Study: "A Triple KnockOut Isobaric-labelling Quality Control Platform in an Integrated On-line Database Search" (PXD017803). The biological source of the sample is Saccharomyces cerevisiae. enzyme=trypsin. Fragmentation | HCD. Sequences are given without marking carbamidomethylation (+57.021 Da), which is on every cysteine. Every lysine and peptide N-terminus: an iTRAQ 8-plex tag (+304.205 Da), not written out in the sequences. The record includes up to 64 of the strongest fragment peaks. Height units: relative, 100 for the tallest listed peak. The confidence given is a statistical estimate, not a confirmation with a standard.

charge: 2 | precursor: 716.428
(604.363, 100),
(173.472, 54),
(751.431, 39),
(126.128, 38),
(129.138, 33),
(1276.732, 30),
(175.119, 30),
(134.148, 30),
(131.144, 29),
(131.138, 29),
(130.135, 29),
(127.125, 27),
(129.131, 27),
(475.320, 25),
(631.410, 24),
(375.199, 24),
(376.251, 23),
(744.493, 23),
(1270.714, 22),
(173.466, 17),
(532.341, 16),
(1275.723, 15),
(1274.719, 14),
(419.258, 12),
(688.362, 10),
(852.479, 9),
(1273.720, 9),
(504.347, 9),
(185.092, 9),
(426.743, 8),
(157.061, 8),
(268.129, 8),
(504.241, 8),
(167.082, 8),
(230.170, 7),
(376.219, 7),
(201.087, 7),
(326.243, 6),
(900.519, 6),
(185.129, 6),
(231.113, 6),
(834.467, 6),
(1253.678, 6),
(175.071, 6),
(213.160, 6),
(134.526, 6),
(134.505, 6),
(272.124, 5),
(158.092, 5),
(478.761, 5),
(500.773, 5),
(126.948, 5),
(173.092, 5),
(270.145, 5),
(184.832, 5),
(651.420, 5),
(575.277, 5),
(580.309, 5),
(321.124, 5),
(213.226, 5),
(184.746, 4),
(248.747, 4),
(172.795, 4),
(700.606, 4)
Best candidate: NLVLLAEAER
Confidence: 0.99
Next best: none close
Chemical formula: C56[13C]7H110N17[15N]O19
Theoretical neutral mass: 1430.8400 Da
Matched intensity: 18%
Bonds covered: 8 of 9
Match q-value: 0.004
Protein match: Homoserine dehydrogenase (HOM6, P31116)
Location: 34-43
Protein's organism: Saccharomyces cerevisiae
Measured neutral mass: 1430.841 Da
Order not fixed by the main ion series: A8-E9
Ion assignments:
ion	m/z
y1-NH3	158.092
y1	175.119
y3	375.199
b1	419.258
y4	504.241
a2	504.347
b2	532.341
y5	575.277
b3	631.410
y6	688.362
b4	744.493
y8	900.519